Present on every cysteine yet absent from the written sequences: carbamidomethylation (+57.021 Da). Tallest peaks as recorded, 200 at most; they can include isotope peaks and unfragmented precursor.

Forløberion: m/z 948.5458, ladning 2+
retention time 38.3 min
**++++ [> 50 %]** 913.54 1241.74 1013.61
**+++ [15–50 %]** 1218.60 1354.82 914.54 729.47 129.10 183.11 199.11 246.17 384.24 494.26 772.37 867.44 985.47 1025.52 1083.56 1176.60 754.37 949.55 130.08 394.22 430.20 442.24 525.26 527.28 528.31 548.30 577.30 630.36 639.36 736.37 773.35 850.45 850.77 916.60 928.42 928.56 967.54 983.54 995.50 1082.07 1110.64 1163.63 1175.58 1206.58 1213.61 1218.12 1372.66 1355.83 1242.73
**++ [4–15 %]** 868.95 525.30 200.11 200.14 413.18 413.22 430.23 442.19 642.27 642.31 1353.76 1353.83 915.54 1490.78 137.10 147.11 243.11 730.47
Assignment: NIDSLIDLVGQGNVLVVK (0.60)
Precursor neutral mass: 1895.077 Da
Interpreted peaks: y9 at 913.54 | y9 13C at 914.54 | b8-NH3 at 867.44 | b7-NH3 at 754.37 | b4 at 430.20 | b9 at 983.54 | y13 at 1353.83 | y9 13C2 at 915.54

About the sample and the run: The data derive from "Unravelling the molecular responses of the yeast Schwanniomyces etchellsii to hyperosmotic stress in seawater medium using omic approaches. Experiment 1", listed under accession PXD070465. Sample details: organism: Schwanniomyces etchellsii; strain: CECT 11406; material: yeast cells. Peptides were produced with trypsin as the protease. The measurements were made on TripleTOF 6600+.